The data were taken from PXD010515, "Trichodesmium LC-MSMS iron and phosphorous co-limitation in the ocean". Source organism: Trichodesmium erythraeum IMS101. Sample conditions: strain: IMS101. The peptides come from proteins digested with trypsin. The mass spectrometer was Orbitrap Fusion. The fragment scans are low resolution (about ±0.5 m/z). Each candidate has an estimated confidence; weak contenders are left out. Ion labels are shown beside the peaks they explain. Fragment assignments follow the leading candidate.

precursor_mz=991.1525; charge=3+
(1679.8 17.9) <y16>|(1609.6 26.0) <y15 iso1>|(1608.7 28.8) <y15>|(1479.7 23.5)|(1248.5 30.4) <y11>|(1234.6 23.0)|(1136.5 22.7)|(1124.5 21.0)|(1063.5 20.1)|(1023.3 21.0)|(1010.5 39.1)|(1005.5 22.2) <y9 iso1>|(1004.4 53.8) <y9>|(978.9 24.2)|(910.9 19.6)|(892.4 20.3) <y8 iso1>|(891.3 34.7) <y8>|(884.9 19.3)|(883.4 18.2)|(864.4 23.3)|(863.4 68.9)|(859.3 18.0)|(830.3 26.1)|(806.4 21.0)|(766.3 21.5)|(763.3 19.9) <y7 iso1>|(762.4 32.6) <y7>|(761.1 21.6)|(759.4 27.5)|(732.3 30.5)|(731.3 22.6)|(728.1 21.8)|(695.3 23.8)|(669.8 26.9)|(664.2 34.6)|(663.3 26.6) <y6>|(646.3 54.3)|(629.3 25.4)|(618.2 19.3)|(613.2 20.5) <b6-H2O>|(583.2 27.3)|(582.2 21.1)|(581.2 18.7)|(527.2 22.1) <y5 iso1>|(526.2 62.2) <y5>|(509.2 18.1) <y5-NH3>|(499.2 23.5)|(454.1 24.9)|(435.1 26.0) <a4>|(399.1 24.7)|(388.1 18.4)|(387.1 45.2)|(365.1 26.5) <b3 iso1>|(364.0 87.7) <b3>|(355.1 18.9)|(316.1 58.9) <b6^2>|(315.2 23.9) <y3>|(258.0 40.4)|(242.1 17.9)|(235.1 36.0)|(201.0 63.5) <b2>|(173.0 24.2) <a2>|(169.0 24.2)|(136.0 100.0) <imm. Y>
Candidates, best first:
1) AEYVPAMAM[+15.9949]GAIAAGTDSLMIEVHPNPAK (low, 60%)
2) AEYVPAM[+15.9949]AMGAIAAGTDSLMIEVHPNPAK (very low, 25%)
3) other (very low, 15%)
The fragments leave the site open.
Protein match: 3-deoxy-D-arabinoheptulosonate-7-phosphate synthase (Tery_0171, Q11A11); Residues: 286-314; Taxon: Trichodesmium erythraeum; Measured neutral mass: 2970.436 Da